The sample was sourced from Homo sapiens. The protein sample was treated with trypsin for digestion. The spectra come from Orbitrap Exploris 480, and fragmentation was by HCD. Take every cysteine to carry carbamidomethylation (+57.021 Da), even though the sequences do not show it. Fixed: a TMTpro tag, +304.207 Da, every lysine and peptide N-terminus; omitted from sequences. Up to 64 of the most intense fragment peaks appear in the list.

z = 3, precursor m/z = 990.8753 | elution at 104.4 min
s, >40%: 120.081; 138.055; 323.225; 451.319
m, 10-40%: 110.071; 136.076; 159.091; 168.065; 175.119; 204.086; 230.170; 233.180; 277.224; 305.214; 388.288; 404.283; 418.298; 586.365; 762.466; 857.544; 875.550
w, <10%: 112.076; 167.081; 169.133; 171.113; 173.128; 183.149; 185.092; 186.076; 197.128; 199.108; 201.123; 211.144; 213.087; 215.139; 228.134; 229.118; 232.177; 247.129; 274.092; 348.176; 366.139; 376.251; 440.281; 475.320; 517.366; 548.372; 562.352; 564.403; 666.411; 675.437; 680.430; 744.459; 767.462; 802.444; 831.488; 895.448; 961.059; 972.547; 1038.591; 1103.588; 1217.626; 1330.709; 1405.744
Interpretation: AEFQDALEKLNMGITDLQGLR
ID confidence: 0.90
Formula: C118[13C]14H218N30[15N]4O40S; Theoretical neutral mass: 2969.6141 Da; Precursor mass error: -3.4 ppm; Share of listed intensity explained: 21%; Bond coverage: 9 of 20; Observed mass: 2969.604 Da; Order taken from the database: E2-D5, A6-K9, G13-I14, T15-D16, L17-L20
Interpreted peaks: immonium F at 120.081; cleaved tag at 305.214; y1 at 175.119; y5 at 586.365; b1 at 376.251; y11 at 1217.626; y16(2+) at 1038.591; b5 at 895.448; y10 at 1103.588; y12 at 1330.709; y7 at 802.444; y9 at 972.547